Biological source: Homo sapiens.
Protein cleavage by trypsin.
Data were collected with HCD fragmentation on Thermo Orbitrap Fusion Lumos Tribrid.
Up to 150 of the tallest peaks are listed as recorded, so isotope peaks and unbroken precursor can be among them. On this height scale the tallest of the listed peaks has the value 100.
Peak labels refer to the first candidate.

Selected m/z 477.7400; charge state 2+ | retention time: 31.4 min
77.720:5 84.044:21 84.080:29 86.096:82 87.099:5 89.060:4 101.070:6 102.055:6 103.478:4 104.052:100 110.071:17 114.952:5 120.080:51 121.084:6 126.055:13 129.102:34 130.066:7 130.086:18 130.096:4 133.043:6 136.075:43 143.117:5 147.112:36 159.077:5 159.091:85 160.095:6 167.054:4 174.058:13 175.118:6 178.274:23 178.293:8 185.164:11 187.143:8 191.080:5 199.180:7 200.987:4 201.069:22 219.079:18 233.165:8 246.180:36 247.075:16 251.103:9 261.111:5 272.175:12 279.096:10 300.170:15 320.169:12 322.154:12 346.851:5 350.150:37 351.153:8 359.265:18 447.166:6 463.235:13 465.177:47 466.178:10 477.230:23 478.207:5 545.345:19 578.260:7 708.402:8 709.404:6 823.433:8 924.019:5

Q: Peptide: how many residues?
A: Number of residues: 7.

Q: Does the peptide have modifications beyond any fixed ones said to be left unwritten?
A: No modification to report.

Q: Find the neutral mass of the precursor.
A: With 1.00728 as the proton mass, (m/z − 1.00728) × 2 = 953.465 Da.

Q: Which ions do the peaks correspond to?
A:
147.112 y_1
246.180 y_2
359.265 y_3
545.345 y_4
708.402 y_5
823.433 y_6
247.075 b_2
129.102 y_1-H2O
130.086 y_1-NH3
219.079 a_2
251.103 internal DY-CO
272.175 internal WI-CO
279.096 internal DY
300.170 internal WI
322.154 internal YW-CO
350.150 internal YW
463.235 internal YWI
465.177 internal DYW
578.260 internal DYWI
84.080 Imm-K-NH3
86.096 Imm-L/I
104.052 Imm-M
136.075 Imm-Y
159.091 Imm-W
87.099 Imm-L/I iso1
160.095 Imm-W iso1
351.153 internal YW iso1
466.178 internal DYW iso1
709.404 y_5 iso1

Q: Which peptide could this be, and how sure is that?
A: MDYWIVK, 99%

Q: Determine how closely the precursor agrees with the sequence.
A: From the calculated m/z, 477.7413, an error of -2.8 ppm follows.

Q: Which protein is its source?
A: Dipeptidyl peptidase 1 (CTSC, P53634), residues 420 to 426.